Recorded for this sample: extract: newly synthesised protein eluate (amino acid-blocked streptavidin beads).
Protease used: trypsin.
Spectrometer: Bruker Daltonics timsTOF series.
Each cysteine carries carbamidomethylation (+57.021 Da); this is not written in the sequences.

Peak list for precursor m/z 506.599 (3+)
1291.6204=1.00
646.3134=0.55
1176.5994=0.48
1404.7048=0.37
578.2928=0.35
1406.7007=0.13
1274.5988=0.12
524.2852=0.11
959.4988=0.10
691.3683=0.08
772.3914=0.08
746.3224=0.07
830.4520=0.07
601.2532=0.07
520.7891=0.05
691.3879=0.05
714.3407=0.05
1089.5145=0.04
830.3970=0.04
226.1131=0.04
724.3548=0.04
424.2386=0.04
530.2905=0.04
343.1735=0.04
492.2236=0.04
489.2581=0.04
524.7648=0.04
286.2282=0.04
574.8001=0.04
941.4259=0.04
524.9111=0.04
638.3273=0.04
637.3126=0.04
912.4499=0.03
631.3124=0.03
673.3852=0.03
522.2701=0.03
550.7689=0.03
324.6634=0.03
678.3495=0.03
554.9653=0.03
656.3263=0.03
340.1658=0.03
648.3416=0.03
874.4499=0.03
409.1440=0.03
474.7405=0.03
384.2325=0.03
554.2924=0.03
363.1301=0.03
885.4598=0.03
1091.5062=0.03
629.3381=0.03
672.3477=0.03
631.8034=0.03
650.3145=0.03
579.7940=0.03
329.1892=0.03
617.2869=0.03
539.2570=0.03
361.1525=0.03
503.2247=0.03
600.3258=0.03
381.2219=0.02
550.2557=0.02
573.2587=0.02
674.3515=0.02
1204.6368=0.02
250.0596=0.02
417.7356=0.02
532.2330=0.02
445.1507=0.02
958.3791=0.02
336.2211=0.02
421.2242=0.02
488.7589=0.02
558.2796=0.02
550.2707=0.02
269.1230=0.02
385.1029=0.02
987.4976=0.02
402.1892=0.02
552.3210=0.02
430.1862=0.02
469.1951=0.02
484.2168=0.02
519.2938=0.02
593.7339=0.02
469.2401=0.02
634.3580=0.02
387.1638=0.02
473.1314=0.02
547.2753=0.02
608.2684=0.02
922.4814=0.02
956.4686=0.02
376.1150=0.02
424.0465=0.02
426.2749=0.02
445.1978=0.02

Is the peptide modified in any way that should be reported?
No, nothing to report.

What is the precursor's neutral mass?
That works out to 1516.775 Da: (m/z − 1.00728) × 3.

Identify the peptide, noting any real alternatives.
LLDEAERLGSTSAR
Match confidence: 99%
Alternative assignments: none

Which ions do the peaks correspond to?
578.29 = y6, 691.37 = y7, 424.24 = y8^2+, 488.76 = y9^2+, 524.29 = y10^2+, 1176.60 = y11, 1291.62 = y12, 646.31 = y12^2+, 1404.70 = y13, 672.35 = b13^2+, 674.35 = y7-NH3, 830.45 = y8-NH3, 959.50 = y9-NH3, 579.79 = y11-H2O^2+, 1274.60 = y12-NH3, 637.31 = y12-H2O^2+, 922.48 = b8-H2O

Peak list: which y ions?
y6, y7, y8, y9, y10, y11, y12 and y13.